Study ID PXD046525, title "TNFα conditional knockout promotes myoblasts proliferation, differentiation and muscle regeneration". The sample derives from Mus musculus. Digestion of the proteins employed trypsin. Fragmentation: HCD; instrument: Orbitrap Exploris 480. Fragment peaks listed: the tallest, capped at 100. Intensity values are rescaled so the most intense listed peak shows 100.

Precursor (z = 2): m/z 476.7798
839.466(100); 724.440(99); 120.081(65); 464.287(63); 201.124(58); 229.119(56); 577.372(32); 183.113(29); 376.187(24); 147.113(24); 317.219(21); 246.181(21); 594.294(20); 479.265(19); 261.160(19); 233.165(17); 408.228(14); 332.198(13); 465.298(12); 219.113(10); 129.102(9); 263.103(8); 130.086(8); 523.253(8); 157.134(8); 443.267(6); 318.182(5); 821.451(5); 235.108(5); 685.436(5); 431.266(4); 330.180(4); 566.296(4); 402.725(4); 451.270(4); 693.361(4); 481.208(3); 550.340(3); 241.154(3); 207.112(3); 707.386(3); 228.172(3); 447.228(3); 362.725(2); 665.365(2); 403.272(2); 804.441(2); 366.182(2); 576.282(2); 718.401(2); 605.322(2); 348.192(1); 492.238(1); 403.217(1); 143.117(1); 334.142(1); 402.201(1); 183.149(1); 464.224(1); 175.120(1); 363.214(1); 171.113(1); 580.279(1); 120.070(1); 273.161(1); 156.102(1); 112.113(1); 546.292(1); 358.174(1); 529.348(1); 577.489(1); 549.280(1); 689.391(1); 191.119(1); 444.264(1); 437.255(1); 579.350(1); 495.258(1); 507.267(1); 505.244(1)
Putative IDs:
1. LDFIFAVK (99%)
Modified residues: none
Theoretical neutral mass: 951.5430 Da
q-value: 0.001
From protein: Lysosome-associated membrane glycoprotein 2 (Lamp2, P17047)
Specificity: one end was not made by the enzyme
Explained peaks:
  147.113 y(1)
  246.181 y(2)
  317.219 y(3)
  464.287 y(4)
  577.372 y(5)
  724.440 y(6)
  362.725 y(6)++
  839.466 y(7)
  229.119 b(2)
  376.187 b(3)
  129.102 y(1)-H2O
  130.086 y(1)-NH3
  228.172 y(2)-H2O
  821.451 y(7)-H2O
  358.174 b(3)-H2O
  201.124 a(2)
  348.192 a(3)
  143.117 int AV-CO
  171.113 int AV
  191.119 int FA-CO
  219.113 int FA
  233.165 int FI-CO
  235.108 int DF-CO
  261.160 int FI
  263.103 int DF
  318.182 int FAV
  332.198 int IFA
  408.228 int FIF
  431.266 int IFAV
  479.265 int FIFA
  523.253 int DFIF
  120.081 F immonium